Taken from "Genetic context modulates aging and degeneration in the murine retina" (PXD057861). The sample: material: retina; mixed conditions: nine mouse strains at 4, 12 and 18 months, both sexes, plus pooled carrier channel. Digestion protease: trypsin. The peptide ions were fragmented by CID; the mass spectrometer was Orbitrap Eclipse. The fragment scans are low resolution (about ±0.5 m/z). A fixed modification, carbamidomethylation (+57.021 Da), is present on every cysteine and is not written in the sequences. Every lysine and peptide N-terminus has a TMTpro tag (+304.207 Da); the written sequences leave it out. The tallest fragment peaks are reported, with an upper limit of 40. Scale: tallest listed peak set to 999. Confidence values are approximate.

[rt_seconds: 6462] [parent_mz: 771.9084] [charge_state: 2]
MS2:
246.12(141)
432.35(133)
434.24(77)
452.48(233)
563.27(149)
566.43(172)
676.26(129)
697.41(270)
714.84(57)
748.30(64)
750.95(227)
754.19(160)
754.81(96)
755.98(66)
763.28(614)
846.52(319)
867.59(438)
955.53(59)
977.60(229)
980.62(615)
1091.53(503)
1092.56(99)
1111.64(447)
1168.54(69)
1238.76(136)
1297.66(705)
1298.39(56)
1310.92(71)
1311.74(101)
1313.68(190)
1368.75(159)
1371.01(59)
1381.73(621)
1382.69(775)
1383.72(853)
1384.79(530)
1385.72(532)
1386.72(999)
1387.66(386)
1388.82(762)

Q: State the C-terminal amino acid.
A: The residue is arginine (R).

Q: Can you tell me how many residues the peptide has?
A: 11 amino acid residues.

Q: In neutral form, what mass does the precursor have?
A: It comes to 1541.802 Da, via (m/z − 1.00728) × 2.

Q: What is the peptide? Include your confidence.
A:
* FNMGLLMGEAR, 0.99

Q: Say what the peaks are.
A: 246.12 y2; 432.35 y4; 563.27 y5; 676.26 y6; 846.52 y8; 977.60 y9; 1091.53 y10; 452.48 b1; 566.43 b2; 697.41 b3; 867.59 b5; 980.62 b6; 1111.64 b7; 1168.54 b8; 1297.66 b9; 1368.75 b10; 763.28 p-H2O++; 1092.56 y10 isotope

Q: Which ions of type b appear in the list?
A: b1, b2, b3, b5, b6, b7, b8, b9 and b10.

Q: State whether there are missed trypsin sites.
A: No missed sites.